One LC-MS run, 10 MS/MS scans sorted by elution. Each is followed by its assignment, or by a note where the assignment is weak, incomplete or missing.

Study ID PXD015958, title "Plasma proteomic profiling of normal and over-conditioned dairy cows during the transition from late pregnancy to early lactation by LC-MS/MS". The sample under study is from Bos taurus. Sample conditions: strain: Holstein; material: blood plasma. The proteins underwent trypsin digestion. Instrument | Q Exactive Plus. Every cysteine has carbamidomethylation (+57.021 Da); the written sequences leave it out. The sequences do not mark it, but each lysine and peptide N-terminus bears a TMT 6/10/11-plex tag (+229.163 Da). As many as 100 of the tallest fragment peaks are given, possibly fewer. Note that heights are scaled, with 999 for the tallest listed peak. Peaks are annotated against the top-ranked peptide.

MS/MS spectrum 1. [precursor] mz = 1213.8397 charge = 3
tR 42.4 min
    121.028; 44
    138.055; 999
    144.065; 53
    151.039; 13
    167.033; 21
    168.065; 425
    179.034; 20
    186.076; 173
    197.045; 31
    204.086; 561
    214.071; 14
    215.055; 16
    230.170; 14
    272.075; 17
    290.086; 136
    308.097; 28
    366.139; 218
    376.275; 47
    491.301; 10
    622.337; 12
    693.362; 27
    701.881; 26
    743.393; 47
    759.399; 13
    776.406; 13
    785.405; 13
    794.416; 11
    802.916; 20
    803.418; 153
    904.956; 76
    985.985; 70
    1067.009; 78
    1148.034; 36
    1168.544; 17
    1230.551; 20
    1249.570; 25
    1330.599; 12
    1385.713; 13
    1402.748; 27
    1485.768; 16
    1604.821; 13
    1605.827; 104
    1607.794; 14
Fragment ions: 376.28: y1; 491.30: y2; 622.34: y3; 759.40: y4; 138.06: HexNAc fragment oxonium; 144.07: HexNAc fragment oxonium; 168.07: HexNAc-2H2O oxonium; 186.08: HexNAc-H2O oxonium; 204.09: HexNAc oxonium; 290.09: NeuGc-H2O oxonium; 308.10: NeuGc oxonium; 366.14: HexHexNAc oxonium; 701.88: Y0²⁺; 803.42: Y1²⁺; 904.96: Y2²⁺; 985.99: Y3²⁺; 1067.01: Y4²⁺; 1148.03: Y5²⁺; 1402.75: Y0; 1605.83: Y1; 230.17: whole tag
Putative peptide: N(+2236.76)ATQHMDK (90%)
Molecular formula: C137[13C]8H237N21[15N]2O81S; Mass error: -2.5 ppm; Bonds covered: 4 of 7

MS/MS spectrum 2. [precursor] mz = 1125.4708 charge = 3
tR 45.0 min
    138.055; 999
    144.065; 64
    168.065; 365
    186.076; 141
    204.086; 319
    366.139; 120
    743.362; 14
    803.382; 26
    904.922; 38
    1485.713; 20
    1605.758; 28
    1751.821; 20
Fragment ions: no assignments
Putative peptide: unknown

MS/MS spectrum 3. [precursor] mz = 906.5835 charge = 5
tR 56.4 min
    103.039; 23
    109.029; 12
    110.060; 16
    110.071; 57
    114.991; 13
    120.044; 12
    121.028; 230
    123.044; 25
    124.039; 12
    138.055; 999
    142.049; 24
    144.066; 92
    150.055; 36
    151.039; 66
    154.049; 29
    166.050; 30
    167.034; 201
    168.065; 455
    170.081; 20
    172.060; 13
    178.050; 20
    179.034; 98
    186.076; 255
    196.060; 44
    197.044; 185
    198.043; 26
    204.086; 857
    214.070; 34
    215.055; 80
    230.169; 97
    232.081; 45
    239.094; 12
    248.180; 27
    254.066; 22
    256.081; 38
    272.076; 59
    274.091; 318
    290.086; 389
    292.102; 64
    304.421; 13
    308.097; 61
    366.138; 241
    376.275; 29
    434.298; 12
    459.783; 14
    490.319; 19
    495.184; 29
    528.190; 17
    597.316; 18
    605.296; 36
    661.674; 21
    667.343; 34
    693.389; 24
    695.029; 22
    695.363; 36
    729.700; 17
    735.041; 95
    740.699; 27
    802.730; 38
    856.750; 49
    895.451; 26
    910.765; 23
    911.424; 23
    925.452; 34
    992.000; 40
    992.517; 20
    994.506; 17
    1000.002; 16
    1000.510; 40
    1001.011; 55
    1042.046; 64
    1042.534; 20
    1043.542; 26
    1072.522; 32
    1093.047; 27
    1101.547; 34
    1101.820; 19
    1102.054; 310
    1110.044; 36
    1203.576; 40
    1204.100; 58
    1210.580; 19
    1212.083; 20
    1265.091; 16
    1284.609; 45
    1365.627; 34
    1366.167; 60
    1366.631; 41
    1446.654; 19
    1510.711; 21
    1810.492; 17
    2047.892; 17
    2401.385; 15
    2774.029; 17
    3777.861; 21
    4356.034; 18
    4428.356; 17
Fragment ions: 376.28: y1; 490.32: y2; 597.32: b3; 925.45: b6; 1072.52: b7; 605.30: b8²⁺; 1510.71: b11; 138.06: HexNAc fragment oxonium; 144.07: HexNAc fragment oxonium; 168.07: HexNAc-2H2O oxonium; 186.08: HexNAc-H2O oxonium; 204.09: HexNAc oxonium; 274.09: NeuAc-H2O oxonium; 290.09: NeuGc-H2O oxonium; 292.10: NeuAc oxonium; 308.10: NeuGc oxonium; 366.14: HexHexNAc oxonium; 528.19: Hex2HexNAc oxonium; 667.34: Y0³⁺; 735.04: Y1³⁺; 802.73: Y2³⁺; 856.75: Y3³⁺; 910.77: Y4³⁺; 1000.51: Y0²⁺; 1102.05: Y1²⁺; 1203.58: Y2²⁺; 1284.61: Y3²⁺; 1365.63: Y4²⁺; 1446.65: Y5²⁺; 110.07: imm H; 230.17: whole tag; 1001.01: Y0²⁺ M+1
Putative peptide: HTEQAEFHVSDN(+2527.86)K at M+1 (90%)
Molecular formula: C176[13C]8H289N29[15N]2O99; Bonds covered: 6 of 12

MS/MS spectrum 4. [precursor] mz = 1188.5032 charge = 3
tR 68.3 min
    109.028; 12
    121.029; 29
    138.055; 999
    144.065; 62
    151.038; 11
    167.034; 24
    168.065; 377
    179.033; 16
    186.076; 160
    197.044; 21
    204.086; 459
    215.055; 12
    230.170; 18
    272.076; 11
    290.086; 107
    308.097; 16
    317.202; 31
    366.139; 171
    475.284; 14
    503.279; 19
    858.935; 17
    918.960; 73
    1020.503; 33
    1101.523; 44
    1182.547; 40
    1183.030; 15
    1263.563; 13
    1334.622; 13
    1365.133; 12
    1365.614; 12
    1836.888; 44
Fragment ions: 317.20: b1; 503.28: b2; 1101.52: b8; 475.28: a2; 138.06: HexNAc fragment oxonium; 144.07: HexNAc fragment oxonium; 168.07: HexNAc-2H2O oxonium; 186.08: HexNAc-H2O oxonium; 204.09: HexNAc oxonium; 290.09: NeuGc-H2O oxonium; 308.10: NeuGc oxonium; 366.14: HexHexNAc oxonium; 918.96: Y1²⁺; 1020.50: Y2²⁺; 1182.55: Y4²⁺; 1263.56: Y5²⁺; 1836.89: Y1; 230.17: whole tag
Putative peptide: SWPAVGN(+1929.67)CSSAIR (90%)
Molecular formula: C140[13C]4H232N25[15N]O75S; Mass error: -2.4 ppm; Bonds covered: 3 of 12

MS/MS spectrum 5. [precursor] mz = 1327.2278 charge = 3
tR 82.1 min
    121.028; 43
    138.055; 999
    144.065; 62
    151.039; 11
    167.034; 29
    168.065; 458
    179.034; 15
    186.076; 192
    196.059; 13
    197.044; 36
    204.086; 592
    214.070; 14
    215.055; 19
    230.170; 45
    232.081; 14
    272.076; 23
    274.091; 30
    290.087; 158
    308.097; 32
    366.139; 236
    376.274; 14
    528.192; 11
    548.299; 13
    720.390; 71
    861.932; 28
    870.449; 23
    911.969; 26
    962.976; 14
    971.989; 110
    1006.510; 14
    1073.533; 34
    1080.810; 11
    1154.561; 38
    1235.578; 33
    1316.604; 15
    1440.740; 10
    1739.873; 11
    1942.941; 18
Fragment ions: 376.27: y1; 720.39: y4; 1006.51: y7; 548.30: b3; 138.06: HexNAc fragment oxonium; 144.07: HexNAc fragment oxonium; 168.07: HexNAc-2H2O oxonium; 186.08: HexNAc-H2O oxonium; 204.09: HexNAc oxonium; 366.14: HexHexNAc oxonium; 528.19: Hex2HexNAc oxonium; 870.45: Y0²⁺; 971.99: Y1²⁺; 1073.53: Y2²⁺; 1154.56: Y3²⁺; 1235.58: Y4²⁺; 1316.60: Y5²⁺; 1739.87: Y0; 1942.94: Y1; 230.17: whole tag
Putative peptide: FGNWSAQPSCK with an N-glycan of about 2239 Da, composition not settled, taking the precursor as the M+1 isotope peak (90%)

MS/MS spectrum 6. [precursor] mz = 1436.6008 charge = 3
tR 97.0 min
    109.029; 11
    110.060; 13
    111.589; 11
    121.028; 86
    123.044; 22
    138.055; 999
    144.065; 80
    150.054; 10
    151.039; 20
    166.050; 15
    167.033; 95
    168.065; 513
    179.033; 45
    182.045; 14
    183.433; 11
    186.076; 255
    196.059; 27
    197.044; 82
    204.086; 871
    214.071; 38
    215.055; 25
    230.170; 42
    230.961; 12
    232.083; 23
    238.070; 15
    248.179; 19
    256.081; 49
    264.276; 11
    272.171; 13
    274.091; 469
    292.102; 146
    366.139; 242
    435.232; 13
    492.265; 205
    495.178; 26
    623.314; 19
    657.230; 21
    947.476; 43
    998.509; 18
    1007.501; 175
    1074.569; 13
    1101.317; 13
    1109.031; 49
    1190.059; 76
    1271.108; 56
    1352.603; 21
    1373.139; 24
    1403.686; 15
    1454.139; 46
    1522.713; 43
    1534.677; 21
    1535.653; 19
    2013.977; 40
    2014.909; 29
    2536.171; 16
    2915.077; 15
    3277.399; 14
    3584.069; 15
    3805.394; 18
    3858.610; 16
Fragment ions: 272.17: y2; 435.23: y3; 623.31: y5; 492.27: b2; 1074.57: b8; 1522.71: b12-NH3; 138.06: HexNAc fragment oxonium; 144.07: HexNAc fragment oxonium; 168.07: HexNAc-2H2O oxonium; 186.08: HexNAc-H2O oxonium; 204.09: HexNAc oxonium; 274.09: NeuAc-H2O oxonium; 292.10: NeuAc oxonium; 366.14: HexHexNAc oxonium; 657.23: HexHexNAcNeuAc oxonium; 1007.50: Y1²⁺; 1109.03: Y2²⁺; 1190.06: Y3²⁺; 2013.98: Y1; 230.17: whole tag
Putative peptide: FDPVTGEVN(+2495.87)STYPR at M+1 (90%)
Molecular formula: C173[13C]4H277N26[15N]O95; Bonds covered: 5 of 13

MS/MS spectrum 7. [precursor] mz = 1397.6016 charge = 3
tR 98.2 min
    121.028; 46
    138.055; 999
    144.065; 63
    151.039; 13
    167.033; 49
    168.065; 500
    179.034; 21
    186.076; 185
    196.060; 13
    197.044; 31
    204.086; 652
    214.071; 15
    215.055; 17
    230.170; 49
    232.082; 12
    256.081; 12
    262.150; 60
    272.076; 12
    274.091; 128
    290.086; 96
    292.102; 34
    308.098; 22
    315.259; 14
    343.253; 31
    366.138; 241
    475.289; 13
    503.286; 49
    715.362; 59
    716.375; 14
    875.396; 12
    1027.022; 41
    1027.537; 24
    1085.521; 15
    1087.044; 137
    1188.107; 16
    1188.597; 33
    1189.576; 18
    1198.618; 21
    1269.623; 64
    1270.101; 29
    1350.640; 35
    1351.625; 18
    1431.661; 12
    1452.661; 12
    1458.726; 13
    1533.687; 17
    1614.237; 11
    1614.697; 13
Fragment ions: 262.15: y2; 343.25: b1; 503.29: b2; 715.36: b4; 875.40: b5; 1085.52: b7; 1198.62: b8; 315.26: a1; 475.29: a2; 138.06: HexNAc fragment oxonium; 144.07: HexNAc fragment oxonium; 168.07: HexNAc-2H2O oxonium; 186.08: HexNAc-H2O oxonium; 204.09: HexNAc oxonium; 274.09: NeuAc-H2O oxonium; 290.09: NeuGc-H2O oxonium; 292.10: NeuAc oxonium; 308.10: NeuGc oxonium; 366.14: HexHexNAc oxonium; 1087.04: Y1²⁺; 1188.60: Y2²⁺; 1269.62: Y3²⁺; 1350.64: Y4²⁺; 1431.66: Y5²⁺; 230.17: whole tag
Putative peptide: LCPDCPLLAPLN(+2220.77)DSR (90%)
Molecular formula: C165[13C]4H277N28[15N]O88S2; Mass error: +4.6 ppm; Bonds covered: 7 of 14

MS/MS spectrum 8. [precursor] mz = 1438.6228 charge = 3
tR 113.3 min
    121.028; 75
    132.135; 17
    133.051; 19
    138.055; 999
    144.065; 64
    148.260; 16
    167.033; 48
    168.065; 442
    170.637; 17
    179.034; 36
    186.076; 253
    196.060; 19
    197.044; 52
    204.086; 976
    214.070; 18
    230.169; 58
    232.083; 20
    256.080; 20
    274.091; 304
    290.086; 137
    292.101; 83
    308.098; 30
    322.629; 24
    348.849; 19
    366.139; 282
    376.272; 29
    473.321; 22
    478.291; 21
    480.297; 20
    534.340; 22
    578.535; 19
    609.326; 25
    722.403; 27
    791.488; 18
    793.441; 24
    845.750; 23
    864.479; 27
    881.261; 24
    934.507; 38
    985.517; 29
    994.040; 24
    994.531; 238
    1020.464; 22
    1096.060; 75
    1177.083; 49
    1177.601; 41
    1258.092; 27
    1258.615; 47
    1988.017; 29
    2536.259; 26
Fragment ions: 376.27: y1; 534.34: y3; 609.33: b3; 722.40: b4; 793.44: b5; 864.48: b6; 138.06: HexNAc fragment oxonium; 144.07: HexNAc fragment oxonium; 168.07: HexNAc-2H2O oxonium; 186.08: HexNAc-H2O oxonium; 204.09: HexNAc oxonium; 274.09: NeuAc-H2O oxonium; 290.09: NeuGc-H2O oxonium; 292.10: NeuAc oxonium; 308.10: NeuGc oxonium; 366.14: HexHexNAc oxonium; 994.53: Y1²⁺; 1096.06: Y2²⁺; 1177.08: Y3²⁺; 230.17: whole tag
Putative peptide: TFMLAASWN(+2527.86)GTK at M+1 (90%)
Molecular formula: C171[13C]8H284N24[15N]2O92S; Bonds covered: 6 of 11

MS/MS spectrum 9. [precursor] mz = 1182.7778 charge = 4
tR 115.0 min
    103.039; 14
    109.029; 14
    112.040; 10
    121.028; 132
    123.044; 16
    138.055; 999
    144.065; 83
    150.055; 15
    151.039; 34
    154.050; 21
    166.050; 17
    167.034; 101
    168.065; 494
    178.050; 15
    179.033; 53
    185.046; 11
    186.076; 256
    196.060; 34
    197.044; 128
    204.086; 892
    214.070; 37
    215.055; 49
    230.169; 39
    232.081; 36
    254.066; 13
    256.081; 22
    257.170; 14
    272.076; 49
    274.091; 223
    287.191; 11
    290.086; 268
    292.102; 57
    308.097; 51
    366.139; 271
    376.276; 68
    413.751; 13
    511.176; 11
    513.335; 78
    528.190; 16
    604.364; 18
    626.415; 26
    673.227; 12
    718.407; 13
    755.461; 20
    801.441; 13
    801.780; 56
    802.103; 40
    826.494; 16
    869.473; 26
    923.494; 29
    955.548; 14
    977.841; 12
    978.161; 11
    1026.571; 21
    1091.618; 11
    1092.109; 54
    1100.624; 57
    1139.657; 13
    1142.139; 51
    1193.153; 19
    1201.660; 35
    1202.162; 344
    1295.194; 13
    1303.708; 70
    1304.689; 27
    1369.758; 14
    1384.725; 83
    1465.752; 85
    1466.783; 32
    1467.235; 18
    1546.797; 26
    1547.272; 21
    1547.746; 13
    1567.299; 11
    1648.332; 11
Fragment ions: 376.28: y1; 513.34: y2; 257.17: y2²⁺; 626.42: y3; 755.46: y4; 826.49: y5; 413.75: y5²⁺; 955.55: y6; 1026.57: y7; 1139.66: y8; 1369.76: y10; 287.19: b1; 604.36: b4; 718.41: b5; 138.06: HexNAc fragment oxonium; 144.07: HexNAc fragment oxonium; 168.07: HexNAc-2H2O oxonium; 186.08: HexNAc-H2O oxonium; 204.09: HexNAc oxonium; 274.09: NeuAc-H2O oxonium; 290.09: NeuGc-H2O oxonium; 292.10: NeuAc oxonium; 308.10: NeuGc oxonium; 366.14: HexHexNAc oxonium; 528.19: Hex2HexNAc oxonium; 801.78: Y1³⁺; 869.47: Y2³⁺; 923.49: Y3³⁺; 1100.62: Y0²⁺; 1202.16: Y1²⁺; 1303.71: Y2²⁺; 1384.73: Y3²⁺; 1465.75: Y4²⁺; 1546.80: Y5²⁺; 230.17: whole tag
Putative peptide: GLGFN(+2527.86)LTELAEAEIHK (90%)
Molecular formula: C189[13C]8H317N29[15N]2O100; Mass error: -1.3 ppm; Bonds covered: 12 of 15

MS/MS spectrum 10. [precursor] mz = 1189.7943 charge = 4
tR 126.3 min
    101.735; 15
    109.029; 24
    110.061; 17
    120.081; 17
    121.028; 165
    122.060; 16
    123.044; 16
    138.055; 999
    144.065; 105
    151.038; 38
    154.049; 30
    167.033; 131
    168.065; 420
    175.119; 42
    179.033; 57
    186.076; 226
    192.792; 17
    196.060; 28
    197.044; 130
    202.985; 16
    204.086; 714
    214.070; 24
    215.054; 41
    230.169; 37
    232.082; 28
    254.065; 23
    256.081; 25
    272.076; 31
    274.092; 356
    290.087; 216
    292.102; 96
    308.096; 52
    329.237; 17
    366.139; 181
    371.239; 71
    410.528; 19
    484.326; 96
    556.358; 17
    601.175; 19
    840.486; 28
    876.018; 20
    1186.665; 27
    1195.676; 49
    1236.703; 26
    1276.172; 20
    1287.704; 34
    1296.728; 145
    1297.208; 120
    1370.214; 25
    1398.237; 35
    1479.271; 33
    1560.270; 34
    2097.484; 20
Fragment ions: 175.12: y1; 371.24: y3; 484.33: y4; 840.49: y7; 329.24: b1; 138.06: HexNAc fragment oxonium; 144.07: HexNAc fragment oxonium; 168.07: HexNAc-2H2O oxonium; 186.08: HexNAc-H2O oxonium; 204.09: HexNAc oxonium; 274.09: NeuAc-H2O oxonium; 292.10: NeuAc oxonium; 366.14: HexHexNAc oxonium; 1296.73: Y1²⁺; 1479.27: Y3²⁺; 120.08: imm F; 230.17: whole tag
Putative peptide: VTNETLTLTFTVLQDIPVR plus an N-glycan near 2367 Da; its composition is open (90%)